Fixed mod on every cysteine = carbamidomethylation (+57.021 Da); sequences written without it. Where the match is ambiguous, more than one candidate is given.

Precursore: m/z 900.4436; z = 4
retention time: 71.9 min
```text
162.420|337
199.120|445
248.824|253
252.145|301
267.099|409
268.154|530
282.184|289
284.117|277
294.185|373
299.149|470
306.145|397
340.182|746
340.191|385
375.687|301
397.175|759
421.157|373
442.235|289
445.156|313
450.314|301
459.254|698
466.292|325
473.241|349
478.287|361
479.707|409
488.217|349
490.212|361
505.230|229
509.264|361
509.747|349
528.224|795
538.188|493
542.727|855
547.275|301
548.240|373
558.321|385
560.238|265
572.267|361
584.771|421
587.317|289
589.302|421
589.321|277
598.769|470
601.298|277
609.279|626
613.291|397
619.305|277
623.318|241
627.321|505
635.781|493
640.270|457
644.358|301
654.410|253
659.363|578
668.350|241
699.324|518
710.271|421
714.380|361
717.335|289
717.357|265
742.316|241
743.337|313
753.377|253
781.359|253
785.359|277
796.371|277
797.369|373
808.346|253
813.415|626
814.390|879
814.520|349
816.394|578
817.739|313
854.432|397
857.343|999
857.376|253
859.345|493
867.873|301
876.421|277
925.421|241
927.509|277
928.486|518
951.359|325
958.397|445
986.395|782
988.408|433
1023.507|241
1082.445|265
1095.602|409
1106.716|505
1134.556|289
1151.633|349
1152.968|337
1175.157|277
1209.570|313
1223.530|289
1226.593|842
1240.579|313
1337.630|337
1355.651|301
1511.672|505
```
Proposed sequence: CPRCPADEPLAIMKPEIVFFGENLPEQFHR as its M+1 isotope (65%)
Measured neutral mass: 3597.745 Da (M+1 peak)
Assignments: b7 857.343, y10 1226.593, b8 986.395, b3-NH3 397.175, y3 459.254, y6 813.415, y5-NH3 699.324, b13 1511.672, b10^2 598.769, a8 958.397, y6-NH3 M+1 797.369, y10-NH3 1209.570, b14^3 547.275, y11-H2O 1355.651, y4 587.317, y6-NH3 796.371, b6 742.316, y8-NH3 1023.507

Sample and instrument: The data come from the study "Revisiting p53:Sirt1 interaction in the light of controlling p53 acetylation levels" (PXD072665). Organism of origin: Homo sapiens. Protein cleavage by trypsin.